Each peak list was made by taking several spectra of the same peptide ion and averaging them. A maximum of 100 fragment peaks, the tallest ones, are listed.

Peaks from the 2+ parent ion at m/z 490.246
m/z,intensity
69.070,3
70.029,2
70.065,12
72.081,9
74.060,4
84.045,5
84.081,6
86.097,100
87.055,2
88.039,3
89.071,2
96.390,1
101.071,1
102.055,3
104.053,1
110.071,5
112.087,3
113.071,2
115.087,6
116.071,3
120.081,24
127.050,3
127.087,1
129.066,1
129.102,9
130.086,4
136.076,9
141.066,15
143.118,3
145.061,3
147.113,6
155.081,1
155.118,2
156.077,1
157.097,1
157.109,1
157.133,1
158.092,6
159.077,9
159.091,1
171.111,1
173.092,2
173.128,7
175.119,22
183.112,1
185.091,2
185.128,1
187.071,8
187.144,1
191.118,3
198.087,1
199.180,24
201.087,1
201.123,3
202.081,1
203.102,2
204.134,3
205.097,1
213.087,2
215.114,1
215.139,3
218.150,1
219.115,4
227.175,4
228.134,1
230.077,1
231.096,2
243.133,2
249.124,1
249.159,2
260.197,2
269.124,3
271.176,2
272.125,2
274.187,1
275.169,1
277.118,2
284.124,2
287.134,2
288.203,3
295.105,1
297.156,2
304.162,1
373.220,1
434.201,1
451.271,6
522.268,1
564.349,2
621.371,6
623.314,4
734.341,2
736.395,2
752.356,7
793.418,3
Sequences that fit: {"ADGN(+0.98)GLYLR": "99%"}
Mods: deamidation on N4
Residues the ladder does not order: A1-D2, L6-Y7
Ions assigned: L/I immonium 86.10; D immonium 88.04; R-NH3 immonium 112.09; Y immonium 136.08; int. GL-CO 143.12; y1-H2O 157.11; y1-NH3 158.09; a2 159.08; int. GL 171.11; y1 175.12; b2 187.07; int. GN(+0.98)G 230.08; y2-NH3 271.18; y2 288.20; y4 564.35; y5 621.37; y6 736.40; y7 793.42

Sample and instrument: Sample: Escherichia coli. Dissociation method: HCD.